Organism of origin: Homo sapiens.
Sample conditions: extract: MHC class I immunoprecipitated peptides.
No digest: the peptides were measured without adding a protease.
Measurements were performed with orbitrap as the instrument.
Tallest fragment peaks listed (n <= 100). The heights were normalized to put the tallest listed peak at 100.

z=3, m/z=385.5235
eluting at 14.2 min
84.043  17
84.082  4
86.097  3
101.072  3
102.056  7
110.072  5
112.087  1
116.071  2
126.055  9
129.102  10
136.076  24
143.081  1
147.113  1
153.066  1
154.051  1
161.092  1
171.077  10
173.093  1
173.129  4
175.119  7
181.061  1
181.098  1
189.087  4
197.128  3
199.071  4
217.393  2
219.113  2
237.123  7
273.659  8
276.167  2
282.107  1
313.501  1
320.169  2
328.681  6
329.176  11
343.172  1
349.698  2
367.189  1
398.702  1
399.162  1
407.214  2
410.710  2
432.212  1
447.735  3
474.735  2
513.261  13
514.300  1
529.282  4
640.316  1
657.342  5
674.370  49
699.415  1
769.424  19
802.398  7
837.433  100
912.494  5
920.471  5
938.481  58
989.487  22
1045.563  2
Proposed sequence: ESTYQNRTR (confidence 99%)
PTMs: none; Precursor mass error: +0.9 ppm; Cleavages seen: 7 of 8; Source protein: Protein phosphatase Slingshot homolog 2 (SSH2, Q76I76); Residues: 97-105; Protein's organism: Homo sapiens; Neutral mass: 1153.549 Da
Interpreted peaks:
mz,ion
837.433,y6
938.481,y7
674.370,y5
136.076,immonium Y
84.043,immonium E-H2O
513.261,y8 2+
329.176,y5-NH3 2+
273.659,y4 2+
102.056,a1
175.119,y1
328.681,y5-H2O 2+
920.471,y7-H2O
657.342,y5-NH3
199.071,b2-H2O
529.282,y4-NH3
189.087,a2
101.072,immonium Q
410.710,y6-NH3 2+
276.167,y2
112.087,immonium R-NH3
313.501,y7 3+